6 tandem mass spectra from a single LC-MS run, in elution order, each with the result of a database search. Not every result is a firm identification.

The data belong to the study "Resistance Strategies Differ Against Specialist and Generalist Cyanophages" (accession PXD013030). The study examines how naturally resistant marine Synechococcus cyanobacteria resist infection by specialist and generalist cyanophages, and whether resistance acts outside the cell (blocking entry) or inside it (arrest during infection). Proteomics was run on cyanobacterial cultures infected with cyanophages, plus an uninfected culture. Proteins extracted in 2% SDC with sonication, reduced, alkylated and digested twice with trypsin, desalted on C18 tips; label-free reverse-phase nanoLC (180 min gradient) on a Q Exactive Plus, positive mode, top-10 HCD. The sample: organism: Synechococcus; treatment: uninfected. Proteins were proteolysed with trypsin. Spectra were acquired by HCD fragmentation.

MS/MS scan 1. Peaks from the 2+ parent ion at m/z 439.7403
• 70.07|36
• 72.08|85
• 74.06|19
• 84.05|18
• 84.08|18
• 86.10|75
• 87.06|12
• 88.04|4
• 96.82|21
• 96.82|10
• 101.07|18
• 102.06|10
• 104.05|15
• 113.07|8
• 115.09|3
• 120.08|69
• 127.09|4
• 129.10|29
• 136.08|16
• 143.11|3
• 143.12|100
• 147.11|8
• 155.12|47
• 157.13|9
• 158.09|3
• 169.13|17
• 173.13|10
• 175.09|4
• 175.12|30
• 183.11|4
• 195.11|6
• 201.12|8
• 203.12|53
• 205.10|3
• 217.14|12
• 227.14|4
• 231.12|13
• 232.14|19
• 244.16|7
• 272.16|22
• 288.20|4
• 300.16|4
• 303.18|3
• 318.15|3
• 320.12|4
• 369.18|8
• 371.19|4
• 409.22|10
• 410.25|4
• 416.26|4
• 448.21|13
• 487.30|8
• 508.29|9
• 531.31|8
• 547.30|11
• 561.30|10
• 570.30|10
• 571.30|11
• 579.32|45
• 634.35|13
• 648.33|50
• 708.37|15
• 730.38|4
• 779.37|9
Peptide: [Carbamidomethyl]-LEAVAYR
Assignment confidence: 0.60
Alternatives: none close
Marked peaks:
ion	m/z
a1	143.12
imm V	72.08
imm L/I	86.10
y5	579.32
y1	175.12
a2	272.16
imm E-H2O	84.05
imm Y	136.08
y6	708.37
y3	409.22
imm E	102.06
y4	508.29
b2	300.16
b3	371.19
y1-NH3	158.09

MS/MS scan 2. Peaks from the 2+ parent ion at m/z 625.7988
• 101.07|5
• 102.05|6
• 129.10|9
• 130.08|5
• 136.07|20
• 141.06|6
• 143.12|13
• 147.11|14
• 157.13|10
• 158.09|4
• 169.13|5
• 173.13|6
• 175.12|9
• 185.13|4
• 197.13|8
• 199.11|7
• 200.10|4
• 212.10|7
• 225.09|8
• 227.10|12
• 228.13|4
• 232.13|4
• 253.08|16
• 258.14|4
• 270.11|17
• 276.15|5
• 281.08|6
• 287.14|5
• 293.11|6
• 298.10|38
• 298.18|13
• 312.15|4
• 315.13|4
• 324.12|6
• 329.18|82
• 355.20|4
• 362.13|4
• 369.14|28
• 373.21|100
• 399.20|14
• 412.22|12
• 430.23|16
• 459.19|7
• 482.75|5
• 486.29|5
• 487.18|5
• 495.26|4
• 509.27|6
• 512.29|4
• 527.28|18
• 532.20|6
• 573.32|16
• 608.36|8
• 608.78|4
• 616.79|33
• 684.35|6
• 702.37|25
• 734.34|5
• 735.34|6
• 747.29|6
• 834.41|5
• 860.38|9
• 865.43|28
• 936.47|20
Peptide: QE[Carbamidomethyl]AYESIPEK
Assignment confidence: 0.40
Alternatives: [Carbamidomethyl]-QEAYESIPEK (0.30)
Marked peaks, taking the likeliest candidate:
ion	m/z
y3	373.21
b2-NH3	298.10
precursor-H2O 2+	616.79
b3-NH3	369.14
y7	865.43
y6	702.37
imm Y	136.07
y8	936.47
y5	573.32
y1	147.11
int(SIP)	298.18
int(PE)	227.10
b7-H2O	860.38
int(PE-CO)	199.11
b4-NH3	532.20
int(YE)	293.11
b6-H2O	747.29
y6-H2O	684.35
imm E	102.05
y4	486.29
a2	287.14
y2	276.15
a1	101.07
y1-NH3	130.08
y3-H2O	355.20
b2	315.13
y2-H2O	258.14

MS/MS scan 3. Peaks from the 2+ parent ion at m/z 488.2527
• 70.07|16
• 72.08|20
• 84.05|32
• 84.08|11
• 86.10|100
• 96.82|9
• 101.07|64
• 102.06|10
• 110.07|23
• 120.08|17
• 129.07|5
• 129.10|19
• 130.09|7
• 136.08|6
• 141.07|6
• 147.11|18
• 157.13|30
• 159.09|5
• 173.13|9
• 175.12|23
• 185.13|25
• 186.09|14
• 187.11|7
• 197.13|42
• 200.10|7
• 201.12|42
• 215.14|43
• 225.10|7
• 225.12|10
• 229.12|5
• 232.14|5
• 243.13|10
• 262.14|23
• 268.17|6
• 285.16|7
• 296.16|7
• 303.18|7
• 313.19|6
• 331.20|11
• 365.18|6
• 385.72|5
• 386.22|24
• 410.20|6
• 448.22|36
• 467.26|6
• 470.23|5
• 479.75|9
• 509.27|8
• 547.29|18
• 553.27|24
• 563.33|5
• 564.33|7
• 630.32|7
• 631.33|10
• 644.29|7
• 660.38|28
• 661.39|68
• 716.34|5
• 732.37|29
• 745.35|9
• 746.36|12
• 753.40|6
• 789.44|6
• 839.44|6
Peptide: ELANVWDK with an M+1 precursor
Assignment confidence: 0.99
Alternatives: none close
Order not shown by the fragments: E1-L2, A3-N4
Marked peaks:
ion	m/z
imm L/I	86.10
a2	215.14
y3	448.22
imm E-H2O	84.05
y6	732.37
y2	262.14
imm V	72.08
y1-H2O	129.10
y4	547.29
y1	147.11
imm K-NH3	84.08
b2-H2O	225.12
a1	102.06
b2	243.13
b5-H2O	509.27
int(ANV)	285.16
y1-NH3	130.09
b3-H2O	296.16
b4-H2O	410.20
imm W	159.09

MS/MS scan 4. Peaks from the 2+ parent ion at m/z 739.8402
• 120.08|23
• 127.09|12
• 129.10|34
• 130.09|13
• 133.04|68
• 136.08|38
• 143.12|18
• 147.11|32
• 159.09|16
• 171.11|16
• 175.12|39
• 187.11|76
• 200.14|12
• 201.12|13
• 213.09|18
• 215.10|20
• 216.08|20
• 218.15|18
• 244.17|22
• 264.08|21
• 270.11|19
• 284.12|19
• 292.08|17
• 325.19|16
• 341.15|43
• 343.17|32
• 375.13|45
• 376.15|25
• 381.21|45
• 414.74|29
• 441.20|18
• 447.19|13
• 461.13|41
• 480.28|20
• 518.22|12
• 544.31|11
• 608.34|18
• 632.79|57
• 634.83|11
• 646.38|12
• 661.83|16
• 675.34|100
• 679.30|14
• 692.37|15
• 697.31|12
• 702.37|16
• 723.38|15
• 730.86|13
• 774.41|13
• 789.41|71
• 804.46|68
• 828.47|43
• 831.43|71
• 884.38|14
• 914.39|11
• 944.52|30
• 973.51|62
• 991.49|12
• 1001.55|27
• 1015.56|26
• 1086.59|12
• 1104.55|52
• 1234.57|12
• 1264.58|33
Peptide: DVC[Carbamidomethyl]M[Oxidation]H[Oxidation]PVQVYAK
Assignment confidence: 0.65
Alternatives: DVC[Carbamidomethyl]MH[Oxidation]P[Oxidation]VQVYAK (0.10)
Marked peaks, taking the likeliest candidate:
ion	m/z
a2	187.11
y7	804.46
imm C(cam)	133.04
y10 2+	632.79
y9	1104.55
b3	375.13
y3	381.21
int(C[Carbamidomethyl]M[Oxidation]H[Oxidation])	461.13
imm Y	136.08
y1-H2O	129.10
y10	1264.58
y1	147.11
b2	215.10
y4	480.28
y2	218.15
y5	608.34
int(PVQ)	325.19
y2-NH3	201.12
y1-NH3	130.09
y2-H2O	200.14

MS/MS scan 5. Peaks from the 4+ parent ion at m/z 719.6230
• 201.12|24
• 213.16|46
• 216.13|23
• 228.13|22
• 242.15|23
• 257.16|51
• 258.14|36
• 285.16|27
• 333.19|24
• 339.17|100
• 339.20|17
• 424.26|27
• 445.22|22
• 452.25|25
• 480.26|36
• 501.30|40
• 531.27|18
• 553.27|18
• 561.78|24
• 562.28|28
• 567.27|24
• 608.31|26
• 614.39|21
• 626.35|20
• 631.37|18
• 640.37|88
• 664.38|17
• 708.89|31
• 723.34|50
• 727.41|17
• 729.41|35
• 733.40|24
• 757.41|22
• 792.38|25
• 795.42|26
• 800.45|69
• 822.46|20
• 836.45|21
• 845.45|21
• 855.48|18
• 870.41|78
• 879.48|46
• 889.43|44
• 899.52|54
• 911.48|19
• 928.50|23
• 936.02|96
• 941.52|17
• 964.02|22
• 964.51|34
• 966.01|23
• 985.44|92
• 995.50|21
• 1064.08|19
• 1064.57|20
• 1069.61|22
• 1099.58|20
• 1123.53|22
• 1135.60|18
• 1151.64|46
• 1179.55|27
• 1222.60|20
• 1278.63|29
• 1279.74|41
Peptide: SVDASGHIENIVILGSGPAGYTAAIYAAR with an M+2 precursor
Assignment confidence: 0.60
Alternatives: none close
Marked peaks:
ion	m/z
y4	480.26
b11 2+	562.28
b11	1123.53
y8	836.45
b12	1222.60
b11-H2O 2+	553.27
y6	664.38

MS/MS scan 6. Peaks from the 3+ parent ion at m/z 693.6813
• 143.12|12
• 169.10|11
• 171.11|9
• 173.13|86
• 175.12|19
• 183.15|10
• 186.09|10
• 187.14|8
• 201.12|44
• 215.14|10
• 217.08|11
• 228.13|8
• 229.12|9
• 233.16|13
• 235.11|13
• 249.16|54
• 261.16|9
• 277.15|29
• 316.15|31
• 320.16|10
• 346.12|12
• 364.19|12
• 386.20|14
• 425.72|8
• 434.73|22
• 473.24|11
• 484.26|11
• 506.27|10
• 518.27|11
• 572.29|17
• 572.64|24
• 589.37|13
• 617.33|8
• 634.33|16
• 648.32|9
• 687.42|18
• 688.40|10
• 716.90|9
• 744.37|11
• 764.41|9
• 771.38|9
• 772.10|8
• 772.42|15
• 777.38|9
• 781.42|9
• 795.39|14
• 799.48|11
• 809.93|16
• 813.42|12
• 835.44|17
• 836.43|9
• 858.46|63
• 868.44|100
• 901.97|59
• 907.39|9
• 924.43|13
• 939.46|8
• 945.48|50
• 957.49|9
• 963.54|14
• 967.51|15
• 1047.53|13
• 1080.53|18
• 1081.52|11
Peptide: none found